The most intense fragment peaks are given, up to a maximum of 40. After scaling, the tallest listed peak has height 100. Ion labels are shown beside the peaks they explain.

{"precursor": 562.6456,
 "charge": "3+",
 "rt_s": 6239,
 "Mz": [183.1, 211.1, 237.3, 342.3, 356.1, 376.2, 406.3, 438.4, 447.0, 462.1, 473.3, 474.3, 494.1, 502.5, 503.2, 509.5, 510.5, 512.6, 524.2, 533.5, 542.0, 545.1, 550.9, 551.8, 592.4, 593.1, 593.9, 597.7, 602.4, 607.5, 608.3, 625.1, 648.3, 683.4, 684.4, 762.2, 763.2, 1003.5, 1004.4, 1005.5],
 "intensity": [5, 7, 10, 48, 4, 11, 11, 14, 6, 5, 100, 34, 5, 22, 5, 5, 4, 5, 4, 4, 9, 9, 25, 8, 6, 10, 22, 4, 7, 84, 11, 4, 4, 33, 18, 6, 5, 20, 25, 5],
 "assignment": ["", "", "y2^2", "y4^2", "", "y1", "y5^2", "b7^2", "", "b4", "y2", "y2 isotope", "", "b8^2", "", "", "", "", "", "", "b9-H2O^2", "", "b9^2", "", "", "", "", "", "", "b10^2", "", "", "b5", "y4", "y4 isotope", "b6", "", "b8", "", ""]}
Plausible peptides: {"FQGEWNLQPLPK(tmt)": "99%"}
Error: +0.6 ppm
Matched intensity: 73%
Backbone bonds with an ion: 8 of 11
From protein: Dopamine beta-hydroxylase (DBH, P09172)
Protein positions: 573-584

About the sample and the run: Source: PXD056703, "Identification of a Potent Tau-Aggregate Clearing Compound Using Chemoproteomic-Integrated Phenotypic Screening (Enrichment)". Sampled organism(s): Homo sapiens. Experimental condition: strain: SH-SY5Y; material: cell lysate; extract: streptavidin enrichment of probe-labelled proteins. Protein cleavage by trypsin. Instrument = Orbitrap Fusion Lumos; fragmentation = CID. Low-resolution MS/MS; allow 0.5 m/z on fragment masses.